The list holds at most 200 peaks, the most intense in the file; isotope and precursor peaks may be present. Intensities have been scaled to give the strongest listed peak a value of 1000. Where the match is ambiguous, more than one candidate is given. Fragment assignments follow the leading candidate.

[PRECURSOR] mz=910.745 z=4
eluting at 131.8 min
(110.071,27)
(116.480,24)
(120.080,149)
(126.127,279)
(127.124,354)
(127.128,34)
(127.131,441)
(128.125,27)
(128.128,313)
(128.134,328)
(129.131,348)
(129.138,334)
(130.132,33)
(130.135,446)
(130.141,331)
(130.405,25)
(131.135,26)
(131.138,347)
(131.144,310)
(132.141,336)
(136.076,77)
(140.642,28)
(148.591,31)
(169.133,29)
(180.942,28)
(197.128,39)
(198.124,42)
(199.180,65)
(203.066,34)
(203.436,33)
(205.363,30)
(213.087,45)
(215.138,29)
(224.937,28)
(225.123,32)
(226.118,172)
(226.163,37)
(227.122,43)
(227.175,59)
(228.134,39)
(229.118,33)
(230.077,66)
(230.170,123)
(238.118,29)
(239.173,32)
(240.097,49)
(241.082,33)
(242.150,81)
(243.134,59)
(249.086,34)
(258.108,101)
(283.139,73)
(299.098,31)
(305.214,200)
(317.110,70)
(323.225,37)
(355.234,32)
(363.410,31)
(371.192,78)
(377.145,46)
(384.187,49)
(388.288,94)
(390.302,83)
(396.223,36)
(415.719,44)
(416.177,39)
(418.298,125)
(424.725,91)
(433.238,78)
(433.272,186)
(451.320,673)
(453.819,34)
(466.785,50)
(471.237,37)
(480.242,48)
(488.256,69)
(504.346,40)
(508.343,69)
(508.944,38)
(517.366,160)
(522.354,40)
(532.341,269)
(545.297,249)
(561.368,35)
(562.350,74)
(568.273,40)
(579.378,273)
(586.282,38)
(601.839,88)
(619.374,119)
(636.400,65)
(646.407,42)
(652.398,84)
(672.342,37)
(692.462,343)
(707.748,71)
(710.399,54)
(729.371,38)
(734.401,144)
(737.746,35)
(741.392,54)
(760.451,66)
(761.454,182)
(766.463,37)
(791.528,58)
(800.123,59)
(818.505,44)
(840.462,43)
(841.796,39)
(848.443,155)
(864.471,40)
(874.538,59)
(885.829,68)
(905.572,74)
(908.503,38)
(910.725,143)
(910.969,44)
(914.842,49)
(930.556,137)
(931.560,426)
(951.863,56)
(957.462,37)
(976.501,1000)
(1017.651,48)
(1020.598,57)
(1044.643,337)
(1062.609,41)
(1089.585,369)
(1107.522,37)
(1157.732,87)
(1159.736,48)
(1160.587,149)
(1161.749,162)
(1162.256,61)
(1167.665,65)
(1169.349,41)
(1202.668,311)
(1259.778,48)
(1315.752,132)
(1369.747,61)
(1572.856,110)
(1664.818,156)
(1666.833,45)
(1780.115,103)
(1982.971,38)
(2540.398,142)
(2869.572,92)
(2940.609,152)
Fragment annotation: 120.080 (immonium F); 126.127 (tag reporter); 127.124 (tag reporter); 127.128 (tag reporter); 127.131 (tag reporter); 128.125 (tag reporter); 128.128 (tag reporter); 128.134 (tag reporter); 129.131 (tag reporter); 129.138 (tag reporter); 130.132 (tag reporter); 130.135 (tag reporter); 130.141 (tag reporter); 131.135 (tag reporter); 131.138 (tag reporter); 131.144 (tag reporter); 132.141 (tag reporter); 199.180 (int. LL-CO); 203.066 (int. SD); 215.138 (int. EL-CO); 225.123 (int. EL-H2O); 226.163 (y1++); 227.175 (int. LL); 230.077 (int. DN); 240.097 (int. QE-H2O); 242.150 (int. QL); 243.134 (int. EL); 258.108 (int. QE); 299.098 (int. SDN-H2O); 305.214 (whole tag); 317.110 (int. SDN); 355.234 (int. QLL); 371.192 (int. LQE); 377.145 (int. FDN); 416.177 (int. VSDN); 433.272 (b1); 451.320 (y1); 504.346 (a2); 532.341 (b2); 561.368 (y2-H2O); 562.350 (y2-NH3); 579.378 (y2); 619.374 (b3); 692.462 (y3); 734.401 (b4); 791.528 (y4); 848.443 (b5); 905.572 (y5); 976.501 (b6); 1020.598 (y6); 1089.585 (b7); 1167.665 (y7); 1202.668 (b8); 1315.752 (b9); 1369.747 (y9); 1572.856 (b11)
Leading candidate: (tmtpro)-QVSDNQLLLQELGSGDGVIMAFDNVLQK(tmtpro) 0.99
PTMs: a TMTpro tag on the N-terminus and a TMTpro tag on K28; Calculated monoisotopic mass: 3638.9475 Da; Backbone bonds with an ion: 18 of 27; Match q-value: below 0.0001; Organism: Mus musculus; Order taken from the database: Q10-E11, L12-I19, M20-A21

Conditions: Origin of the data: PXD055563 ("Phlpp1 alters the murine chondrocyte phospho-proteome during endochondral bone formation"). Species sampled: Mus musculus. Sample details: material: chondrocytes; extract: total protein (unenriched); fraction: 05. Digestion: trypsin. Instrument: Orbitrap Fusion Lumos.